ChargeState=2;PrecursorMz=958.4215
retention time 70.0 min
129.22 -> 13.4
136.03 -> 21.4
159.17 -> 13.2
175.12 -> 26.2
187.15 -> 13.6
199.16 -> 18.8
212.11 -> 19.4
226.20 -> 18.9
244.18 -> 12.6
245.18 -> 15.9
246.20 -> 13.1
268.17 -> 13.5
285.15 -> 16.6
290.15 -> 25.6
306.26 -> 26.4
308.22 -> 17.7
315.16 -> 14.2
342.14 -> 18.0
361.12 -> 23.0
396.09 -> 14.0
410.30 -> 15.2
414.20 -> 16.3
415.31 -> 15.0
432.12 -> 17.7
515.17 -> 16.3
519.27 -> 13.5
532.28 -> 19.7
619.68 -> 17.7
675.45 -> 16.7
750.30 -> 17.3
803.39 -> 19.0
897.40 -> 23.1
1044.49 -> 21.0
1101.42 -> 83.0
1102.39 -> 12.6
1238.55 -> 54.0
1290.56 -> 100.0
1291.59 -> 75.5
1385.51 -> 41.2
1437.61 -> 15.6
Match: GSESAVFHGFFSMPEMR, probability 99%
Monoisotopic mass: 1914.8393 Da | Precursor mass error: -5.7 ppm | Explained intensity: 43% | Backbone bonds with an ion: 11 of 16 | Protein match: Integrin alpha-3 (ITGA3, P26006) | Protein positions: 533-549 | Organism: Homo sapiens | Precursor neutral mass: 1914.828 Da | Order not shown by the fragments: G1-S4, S12-M13, P14-E15
Peaks accounted for:
175.12 y1
306.26 y2
361.12 b4
414.20 b5-H2O
432.12 b5
515.17 y4-NH3
532.28 y4
619.68 y10²⁺
750.30 y6
897.40 y7
1044.49 y8
1101.42 y9
1102.39 y9 M+1
1238.55 y10
1385.51 y11

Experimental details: The biological source of the sample is Homo sapiens. Protease used: trypsin. How were the spectra acquired? On Q Exactive HF, using HCD. Expect fragment mass errors of up to 0.5 m/z.